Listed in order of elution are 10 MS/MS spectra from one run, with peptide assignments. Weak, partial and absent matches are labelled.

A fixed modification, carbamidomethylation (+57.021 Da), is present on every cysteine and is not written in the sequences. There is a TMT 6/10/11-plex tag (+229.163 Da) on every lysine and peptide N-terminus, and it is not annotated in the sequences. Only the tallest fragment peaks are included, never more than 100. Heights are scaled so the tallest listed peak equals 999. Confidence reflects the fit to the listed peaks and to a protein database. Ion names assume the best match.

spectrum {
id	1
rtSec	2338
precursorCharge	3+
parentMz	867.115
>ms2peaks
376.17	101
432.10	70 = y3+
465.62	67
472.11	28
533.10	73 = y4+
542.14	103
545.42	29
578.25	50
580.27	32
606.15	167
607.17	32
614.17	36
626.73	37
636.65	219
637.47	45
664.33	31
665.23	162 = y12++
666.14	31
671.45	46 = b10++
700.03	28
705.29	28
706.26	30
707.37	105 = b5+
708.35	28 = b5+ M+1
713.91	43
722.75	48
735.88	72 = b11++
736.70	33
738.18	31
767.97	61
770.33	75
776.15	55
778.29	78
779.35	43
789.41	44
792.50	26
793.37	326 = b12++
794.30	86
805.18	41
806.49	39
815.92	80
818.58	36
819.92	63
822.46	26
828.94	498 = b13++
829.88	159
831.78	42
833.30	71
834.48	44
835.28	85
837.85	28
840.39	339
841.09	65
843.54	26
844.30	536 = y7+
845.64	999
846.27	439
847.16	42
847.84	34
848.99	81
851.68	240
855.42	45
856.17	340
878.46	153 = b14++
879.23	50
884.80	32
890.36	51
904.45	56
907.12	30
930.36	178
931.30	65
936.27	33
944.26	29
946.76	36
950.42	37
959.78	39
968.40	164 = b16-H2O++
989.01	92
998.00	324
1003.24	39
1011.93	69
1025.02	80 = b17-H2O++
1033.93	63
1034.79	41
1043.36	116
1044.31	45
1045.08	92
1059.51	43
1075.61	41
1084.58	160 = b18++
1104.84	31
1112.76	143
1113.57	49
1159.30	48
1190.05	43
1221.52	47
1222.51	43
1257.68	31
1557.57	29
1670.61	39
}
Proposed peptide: HLGGIPW(+15.99)TYAEDAVPTLTPCR (0.60); alternatively HLGGIP(+15.99)WTYAEDAVPTLTPCR (0.10)
Same sequence; the site is what is uncertain.

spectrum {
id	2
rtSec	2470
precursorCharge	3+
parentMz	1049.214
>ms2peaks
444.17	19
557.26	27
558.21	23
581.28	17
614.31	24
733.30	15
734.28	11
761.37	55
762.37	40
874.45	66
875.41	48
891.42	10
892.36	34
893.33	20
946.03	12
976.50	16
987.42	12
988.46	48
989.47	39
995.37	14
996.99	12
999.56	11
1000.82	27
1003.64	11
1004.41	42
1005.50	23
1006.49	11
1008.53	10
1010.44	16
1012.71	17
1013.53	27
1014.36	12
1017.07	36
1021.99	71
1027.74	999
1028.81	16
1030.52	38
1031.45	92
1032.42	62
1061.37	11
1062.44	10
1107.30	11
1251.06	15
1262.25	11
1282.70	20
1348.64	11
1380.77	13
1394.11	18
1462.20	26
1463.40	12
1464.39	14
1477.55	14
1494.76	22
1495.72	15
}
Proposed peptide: QAEVQM(+15.99)YVCNKEEYGFLPVPLR isolated at M+1 (0.35); alternatively QAEVQM(+15.99)YVCN(+0.98)KEEYGFLPVPLR (0.20)
Either deamidation, or the instrument picked a heavier isotope.

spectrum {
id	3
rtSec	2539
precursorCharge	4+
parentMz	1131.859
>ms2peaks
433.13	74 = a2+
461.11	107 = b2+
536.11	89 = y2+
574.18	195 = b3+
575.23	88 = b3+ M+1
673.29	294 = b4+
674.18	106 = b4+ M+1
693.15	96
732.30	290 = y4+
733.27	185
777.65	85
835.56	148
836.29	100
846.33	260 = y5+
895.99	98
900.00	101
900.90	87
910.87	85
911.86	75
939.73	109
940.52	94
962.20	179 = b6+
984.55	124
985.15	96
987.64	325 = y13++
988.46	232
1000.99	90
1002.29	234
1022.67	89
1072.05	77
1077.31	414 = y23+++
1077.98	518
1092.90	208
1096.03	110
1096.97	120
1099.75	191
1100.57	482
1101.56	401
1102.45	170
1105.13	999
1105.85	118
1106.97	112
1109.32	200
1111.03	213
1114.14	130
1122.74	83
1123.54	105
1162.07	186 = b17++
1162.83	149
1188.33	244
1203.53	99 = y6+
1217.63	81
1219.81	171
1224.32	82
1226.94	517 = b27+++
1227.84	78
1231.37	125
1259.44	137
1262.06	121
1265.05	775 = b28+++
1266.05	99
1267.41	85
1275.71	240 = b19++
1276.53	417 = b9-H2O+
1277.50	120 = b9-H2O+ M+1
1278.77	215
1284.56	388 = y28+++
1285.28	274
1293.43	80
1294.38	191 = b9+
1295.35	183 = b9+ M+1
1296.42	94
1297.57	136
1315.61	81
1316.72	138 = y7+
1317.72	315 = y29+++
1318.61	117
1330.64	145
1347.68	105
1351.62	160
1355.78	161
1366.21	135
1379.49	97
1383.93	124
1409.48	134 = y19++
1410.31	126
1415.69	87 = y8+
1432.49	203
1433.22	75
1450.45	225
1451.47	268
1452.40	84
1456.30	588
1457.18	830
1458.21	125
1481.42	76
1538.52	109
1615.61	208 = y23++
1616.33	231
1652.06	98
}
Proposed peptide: CALVCECTAPESVSGKDNLPFLNSVLKNPVCK isolated at M+1 (0.85); alternatively CALVCECTAPESVSGKDN(+0.98)LPFLNSVLKNPVCK (0.10)
Either deamidation, or the instrument picked a heavier isotope.

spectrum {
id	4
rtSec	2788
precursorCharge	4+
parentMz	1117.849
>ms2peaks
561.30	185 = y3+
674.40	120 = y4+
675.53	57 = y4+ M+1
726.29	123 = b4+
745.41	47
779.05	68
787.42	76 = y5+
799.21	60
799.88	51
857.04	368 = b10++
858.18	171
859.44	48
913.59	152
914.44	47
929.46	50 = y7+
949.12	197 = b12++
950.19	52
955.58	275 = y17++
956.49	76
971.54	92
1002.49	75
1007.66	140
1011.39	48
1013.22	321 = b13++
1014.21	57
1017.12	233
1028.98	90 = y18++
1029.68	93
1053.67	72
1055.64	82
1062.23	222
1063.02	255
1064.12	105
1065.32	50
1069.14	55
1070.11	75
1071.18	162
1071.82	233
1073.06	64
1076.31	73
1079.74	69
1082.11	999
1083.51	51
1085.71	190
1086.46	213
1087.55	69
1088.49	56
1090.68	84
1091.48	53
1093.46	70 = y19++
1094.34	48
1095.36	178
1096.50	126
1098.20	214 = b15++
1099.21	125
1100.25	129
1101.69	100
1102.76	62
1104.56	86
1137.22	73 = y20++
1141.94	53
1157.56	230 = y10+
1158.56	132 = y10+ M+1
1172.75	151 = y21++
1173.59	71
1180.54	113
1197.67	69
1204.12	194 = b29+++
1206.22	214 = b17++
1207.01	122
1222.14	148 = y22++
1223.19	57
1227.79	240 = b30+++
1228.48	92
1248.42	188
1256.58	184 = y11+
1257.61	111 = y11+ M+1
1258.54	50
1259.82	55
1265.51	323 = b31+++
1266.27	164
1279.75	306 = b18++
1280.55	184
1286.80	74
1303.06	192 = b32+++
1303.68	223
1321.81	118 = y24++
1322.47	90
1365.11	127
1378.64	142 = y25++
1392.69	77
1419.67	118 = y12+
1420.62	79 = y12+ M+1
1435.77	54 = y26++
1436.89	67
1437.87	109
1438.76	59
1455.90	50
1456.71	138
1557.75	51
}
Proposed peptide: FFSDKETFHDIAQVASEFPGAQHYVGGNAALIGQK isolated at M+1 (0.95)

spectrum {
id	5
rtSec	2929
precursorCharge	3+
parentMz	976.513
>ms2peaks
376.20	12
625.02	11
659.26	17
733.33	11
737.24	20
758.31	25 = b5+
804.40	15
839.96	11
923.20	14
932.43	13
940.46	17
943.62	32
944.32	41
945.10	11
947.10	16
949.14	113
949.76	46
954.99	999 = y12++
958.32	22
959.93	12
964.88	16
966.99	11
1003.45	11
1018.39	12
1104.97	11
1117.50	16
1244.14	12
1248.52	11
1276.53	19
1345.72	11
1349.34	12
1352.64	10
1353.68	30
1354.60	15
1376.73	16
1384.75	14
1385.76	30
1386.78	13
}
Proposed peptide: SVNEVMEWM(+15.99)NNVMNAQAKK isolated at M+1 (0.50); alternatively SVNEVMEW(+15.99)MNNVMNAQAKK isolated at M+1 (0.35); alternatively SVNEVM(+15.99)EWMNNVMNAQAKK isolated at M+1 (0.05)
Same sequence; the site is what is uncertain.

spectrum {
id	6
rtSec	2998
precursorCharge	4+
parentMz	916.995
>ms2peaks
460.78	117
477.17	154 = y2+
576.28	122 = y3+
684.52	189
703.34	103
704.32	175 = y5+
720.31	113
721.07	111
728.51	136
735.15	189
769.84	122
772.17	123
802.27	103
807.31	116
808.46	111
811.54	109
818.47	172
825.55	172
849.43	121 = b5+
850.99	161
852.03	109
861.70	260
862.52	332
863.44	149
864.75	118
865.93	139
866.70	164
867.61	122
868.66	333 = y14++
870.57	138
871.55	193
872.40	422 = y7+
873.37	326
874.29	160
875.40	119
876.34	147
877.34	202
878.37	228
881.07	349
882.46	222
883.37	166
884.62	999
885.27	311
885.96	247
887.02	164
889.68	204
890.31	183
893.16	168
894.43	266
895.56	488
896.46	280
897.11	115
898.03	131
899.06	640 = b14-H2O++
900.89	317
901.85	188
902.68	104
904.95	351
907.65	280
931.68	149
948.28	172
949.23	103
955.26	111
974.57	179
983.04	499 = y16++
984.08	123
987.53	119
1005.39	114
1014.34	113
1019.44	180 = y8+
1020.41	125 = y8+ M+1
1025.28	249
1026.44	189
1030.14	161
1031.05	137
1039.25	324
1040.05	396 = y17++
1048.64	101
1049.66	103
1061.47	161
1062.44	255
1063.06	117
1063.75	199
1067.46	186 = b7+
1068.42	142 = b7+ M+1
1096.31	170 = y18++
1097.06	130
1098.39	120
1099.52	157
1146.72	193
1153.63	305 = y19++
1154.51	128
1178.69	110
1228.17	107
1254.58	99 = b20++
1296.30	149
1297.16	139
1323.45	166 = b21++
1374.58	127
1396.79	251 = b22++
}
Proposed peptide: YQLTNAFGSFDLLDNTDIHLHFPAGAVTK isolated at M+1 (0.98)

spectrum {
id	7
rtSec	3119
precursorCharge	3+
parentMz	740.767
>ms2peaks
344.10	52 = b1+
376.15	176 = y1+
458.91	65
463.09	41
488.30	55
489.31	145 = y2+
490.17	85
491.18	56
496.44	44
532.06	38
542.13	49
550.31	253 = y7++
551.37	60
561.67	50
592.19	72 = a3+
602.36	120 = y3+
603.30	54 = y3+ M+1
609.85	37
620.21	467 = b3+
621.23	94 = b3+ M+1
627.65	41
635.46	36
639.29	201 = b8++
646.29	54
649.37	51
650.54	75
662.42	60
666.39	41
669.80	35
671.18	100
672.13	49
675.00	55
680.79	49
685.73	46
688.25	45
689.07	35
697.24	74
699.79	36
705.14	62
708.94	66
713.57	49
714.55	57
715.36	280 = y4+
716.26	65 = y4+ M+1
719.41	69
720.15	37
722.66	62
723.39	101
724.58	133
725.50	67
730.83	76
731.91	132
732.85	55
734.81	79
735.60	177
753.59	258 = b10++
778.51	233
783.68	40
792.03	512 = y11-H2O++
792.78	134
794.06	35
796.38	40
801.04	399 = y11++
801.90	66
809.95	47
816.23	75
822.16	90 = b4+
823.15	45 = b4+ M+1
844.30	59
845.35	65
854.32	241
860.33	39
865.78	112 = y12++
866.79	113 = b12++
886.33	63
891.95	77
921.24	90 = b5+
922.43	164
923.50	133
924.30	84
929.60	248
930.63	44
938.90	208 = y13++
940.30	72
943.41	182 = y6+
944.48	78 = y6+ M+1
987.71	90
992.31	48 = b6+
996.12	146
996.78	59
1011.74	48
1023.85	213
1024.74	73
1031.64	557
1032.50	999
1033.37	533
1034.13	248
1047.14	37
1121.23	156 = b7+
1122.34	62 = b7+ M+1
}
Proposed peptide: NFEW(+15.99)VAERVELLLK (0.90)

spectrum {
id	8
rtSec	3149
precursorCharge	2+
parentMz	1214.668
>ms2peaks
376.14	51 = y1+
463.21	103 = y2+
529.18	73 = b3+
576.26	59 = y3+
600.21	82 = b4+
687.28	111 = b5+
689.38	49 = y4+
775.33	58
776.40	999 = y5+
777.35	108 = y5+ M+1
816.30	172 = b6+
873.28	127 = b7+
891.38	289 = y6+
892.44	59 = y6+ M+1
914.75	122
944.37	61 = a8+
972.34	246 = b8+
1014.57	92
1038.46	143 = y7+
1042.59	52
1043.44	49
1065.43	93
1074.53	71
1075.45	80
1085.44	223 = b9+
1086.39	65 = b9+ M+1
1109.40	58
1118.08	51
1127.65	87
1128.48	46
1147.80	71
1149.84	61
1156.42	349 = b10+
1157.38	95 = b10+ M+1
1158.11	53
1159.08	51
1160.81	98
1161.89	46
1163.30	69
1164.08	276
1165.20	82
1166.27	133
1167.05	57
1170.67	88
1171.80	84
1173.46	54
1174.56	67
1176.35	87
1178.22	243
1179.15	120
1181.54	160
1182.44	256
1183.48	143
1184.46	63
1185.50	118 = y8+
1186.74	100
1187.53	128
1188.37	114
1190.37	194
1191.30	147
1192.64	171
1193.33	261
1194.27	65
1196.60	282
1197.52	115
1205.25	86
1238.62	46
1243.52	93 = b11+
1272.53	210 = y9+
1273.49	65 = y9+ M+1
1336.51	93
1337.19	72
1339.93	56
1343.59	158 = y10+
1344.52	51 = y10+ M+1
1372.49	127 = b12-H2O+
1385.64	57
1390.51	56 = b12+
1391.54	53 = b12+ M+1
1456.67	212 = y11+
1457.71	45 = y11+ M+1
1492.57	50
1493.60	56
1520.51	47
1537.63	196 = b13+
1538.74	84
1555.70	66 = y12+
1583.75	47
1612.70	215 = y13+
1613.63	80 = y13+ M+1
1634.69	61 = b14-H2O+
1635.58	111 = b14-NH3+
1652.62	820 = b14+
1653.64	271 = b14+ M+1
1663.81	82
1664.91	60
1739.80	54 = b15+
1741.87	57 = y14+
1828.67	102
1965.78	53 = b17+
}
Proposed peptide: NNAASEGVLASFFN(+0.98)SLLSK (0.99)

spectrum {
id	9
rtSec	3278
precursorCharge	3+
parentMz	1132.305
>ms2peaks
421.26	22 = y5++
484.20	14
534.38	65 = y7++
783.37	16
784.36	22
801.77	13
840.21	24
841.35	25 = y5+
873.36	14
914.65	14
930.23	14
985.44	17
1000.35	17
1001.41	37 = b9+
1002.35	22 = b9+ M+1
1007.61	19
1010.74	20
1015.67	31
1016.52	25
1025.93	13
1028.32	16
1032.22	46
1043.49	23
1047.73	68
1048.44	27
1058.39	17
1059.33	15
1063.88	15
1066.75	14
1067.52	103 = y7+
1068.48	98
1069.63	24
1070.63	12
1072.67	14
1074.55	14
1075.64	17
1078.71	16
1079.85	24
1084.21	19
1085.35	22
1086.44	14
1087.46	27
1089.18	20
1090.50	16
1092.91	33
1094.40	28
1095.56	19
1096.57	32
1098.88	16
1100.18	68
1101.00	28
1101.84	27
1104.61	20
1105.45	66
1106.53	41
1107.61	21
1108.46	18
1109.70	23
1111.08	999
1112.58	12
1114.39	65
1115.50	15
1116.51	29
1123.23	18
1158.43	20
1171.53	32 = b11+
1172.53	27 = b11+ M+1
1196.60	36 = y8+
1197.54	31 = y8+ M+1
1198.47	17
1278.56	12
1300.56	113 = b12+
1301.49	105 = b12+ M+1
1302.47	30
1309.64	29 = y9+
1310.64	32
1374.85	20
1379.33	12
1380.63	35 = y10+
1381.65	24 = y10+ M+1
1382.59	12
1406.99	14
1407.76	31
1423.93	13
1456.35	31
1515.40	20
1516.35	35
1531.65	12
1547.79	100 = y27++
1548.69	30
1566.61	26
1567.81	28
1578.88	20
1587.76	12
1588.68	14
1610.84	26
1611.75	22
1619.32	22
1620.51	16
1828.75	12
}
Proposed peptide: APALGGSFAGLEPM(+15.99)GLLWALEPEKPLVR isolated at M+1 (0.95)

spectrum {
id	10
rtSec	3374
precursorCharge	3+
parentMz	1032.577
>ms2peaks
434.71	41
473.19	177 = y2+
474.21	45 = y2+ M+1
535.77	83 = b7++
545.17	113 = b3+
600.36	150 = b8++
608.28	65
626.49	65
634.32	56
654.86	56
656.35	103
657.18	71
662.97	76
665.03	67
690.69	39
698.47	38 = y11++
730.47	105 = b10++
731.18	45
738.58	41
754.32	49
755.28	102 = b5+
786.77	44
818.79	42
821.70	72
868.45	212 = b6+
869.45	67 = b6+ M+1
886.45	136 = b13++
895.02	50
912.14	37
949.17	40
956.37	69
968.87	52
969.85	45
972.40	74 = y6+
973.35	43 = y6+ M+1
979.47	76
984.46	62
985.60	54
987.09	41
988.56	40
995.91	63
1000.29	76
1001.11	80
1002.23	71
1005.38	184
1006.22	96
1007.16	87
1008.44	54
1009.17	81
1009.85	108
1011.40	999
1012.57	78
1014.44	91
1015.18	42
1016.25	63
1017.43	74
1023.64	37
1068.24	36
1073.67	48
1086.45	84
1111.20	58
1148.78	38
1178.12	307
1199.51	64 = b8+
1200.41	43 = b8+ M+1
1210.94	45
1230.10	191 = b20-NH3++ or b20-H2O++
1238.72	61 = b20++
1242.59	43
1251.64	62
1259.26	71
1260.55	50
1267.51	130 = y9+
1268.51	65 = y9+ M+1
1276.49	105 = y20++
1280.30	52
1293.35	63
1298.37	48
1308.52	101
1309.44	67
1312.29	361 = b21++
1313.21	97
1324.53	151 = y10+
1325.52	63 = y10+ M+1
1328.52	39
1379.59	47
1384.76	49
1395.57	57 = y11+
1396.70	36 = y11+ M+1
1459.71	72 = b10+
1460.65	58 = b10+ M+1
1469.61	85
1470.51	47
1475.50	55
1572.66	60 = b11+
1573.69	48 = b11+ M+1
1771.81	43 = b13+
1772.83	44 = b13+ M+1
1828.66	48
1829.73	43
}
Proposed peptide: VSEPLLW(+15.99)ELFLQAGPVVNTHM(+15.99)PK (0.70)

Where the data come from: The sample was prepared from Homo sapiens. Experimental condition: material: cultured cells (cell lysate); medium: RPMI with 10% FBS. Protease for the digest: trypsin. Instrument and fragmentation method: Orbitrap Fusion Lumos, CID. Fragments were measured at unit resolution, so match them within 0.5 m/z.